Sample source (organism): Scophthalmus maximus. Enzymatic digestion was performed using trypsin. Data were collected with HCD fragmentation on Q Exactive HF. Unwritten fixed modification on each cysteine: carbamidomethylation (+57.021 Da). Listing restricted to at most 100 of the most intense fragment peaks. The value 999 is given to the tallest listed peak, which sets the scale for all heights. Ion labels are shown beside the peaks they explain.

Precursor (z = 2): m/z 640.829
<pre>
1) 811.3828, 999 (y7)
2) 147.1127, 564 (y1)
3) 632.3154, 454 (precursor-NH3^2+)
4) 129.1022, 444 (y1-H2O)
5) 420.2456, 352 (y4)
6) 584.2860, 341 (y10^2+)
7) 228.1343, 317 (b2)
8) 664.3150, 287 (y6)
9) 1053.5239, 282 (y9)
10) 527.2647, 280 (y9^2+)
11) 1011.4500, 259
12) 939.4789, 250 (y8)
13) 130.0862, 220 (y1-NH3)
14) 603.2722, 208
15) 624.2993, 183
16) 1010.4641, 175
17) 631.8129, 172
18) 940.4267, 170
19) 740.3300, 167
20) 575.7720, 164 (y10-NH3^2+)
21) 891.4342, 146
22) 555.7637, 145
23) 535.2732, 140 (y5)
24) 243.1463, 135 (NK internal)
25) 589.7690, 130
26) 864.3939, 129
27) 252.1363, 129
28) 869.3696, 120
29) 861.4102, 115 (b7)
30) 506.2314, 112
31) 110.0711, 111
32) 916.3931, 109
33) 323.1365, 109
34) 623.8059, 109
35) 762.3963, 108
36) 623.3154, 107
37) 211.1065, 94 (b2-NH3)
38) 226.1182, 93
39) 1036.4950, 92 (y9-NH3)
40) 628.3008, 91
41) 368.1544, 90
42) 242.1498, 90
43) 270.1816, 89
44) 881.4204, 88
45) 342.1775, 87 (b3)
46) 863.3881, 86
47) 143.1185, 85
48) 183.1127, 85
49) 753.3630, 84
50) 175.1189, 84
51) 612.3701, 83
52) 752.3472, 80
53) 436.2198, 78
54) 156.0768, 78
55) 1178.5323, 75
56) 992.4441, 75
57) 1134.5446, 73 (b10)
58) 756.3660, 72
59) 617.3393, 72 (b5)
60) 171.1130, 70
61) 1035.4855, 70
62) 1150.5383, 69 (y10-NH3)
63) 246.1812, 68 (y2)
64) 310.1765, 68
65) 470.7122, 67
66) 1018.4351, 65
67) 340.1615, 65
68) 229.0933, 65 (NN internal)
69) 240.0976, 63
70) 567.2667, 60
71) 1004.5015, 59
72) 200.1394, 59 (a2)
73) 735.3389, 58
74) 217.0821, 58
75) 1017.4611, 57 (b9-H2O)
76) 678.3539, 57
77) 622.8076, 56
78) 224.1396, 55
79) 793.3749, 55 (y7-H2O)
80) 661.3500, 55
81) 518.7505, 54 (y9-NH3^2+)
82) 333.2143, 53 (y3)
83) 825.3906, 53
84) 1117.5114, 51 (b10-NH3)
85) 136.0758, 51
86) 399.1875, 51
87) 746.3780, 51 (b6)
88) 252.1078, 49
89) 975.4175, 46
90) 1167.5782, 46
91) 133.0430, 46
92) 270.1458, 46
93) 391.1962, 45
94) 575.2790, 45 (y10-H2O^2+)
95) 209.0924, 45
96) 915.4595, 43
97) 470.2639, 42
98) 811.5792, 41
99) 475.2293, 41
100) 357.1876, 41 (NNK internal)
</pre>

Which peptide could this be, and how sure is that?
LNNKFEDSSVK
Match confidence: 99%
Probably co-isolated: GLVAAEHPDSER, charge 2, m/z 640.82; its peaks: b2 171.1130, y1 175.1189, b3 270.1816, y3 391.1962, y5 603.2722, b7 678.3539, y6 740.3300, y7 869.3696, y9 1011.4500